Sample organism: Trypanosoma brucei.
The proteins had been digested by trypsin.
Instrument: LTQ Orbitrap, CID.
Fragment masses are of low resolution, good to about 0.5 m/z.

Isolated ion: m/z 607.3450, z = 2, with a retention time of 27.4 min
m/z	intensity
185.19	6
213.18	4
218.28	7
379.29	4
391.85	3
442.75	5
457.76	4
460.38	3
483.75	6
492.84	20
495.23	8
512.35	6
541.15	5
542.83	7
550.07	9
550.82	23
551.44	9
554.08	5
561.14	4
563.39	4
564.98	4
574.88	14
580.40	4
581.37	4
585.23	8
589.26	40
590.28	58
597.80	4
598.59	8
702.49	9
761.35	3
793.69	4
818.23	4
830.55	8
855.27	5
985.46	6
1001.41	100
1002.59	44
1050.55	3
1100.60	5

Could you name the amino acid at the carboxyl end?
Lysine, symbol K.

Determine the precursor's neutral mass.
1212.675 Da, the result of (m/z minus 1.00728) times 2.

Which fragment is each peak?
1001.41 (y9), 1002.59 (y9 isotope), 589.26 (y5), 550.82 (y10++), 702.49 (y6), 598.59 (prec-H2O++), 495.23 (b5-NH3), 830.55 (y7), 218.28 (y2), 512.35 (b5), 185.19 (a2), 1100.60 (y10), 213.18 (b2), 460.38 (y4), 1050.55 (b10-NH3)

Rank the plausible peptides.
1. IVGNQLEEIAK, probability 0.99

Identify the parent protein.
Damage-control phosphatase ARMT1-like metal-binding domain-containing protein (Tb07.27E10.470, Q57ZG8), residues 600 to 610.

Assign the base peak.
The peak at m/z 1001.41 comes from y9, that is, the last 9 residues (GNQLEEIAK), charge 1+.

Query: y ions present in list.
y2, y4, y5, y6, y7, y9 and y10.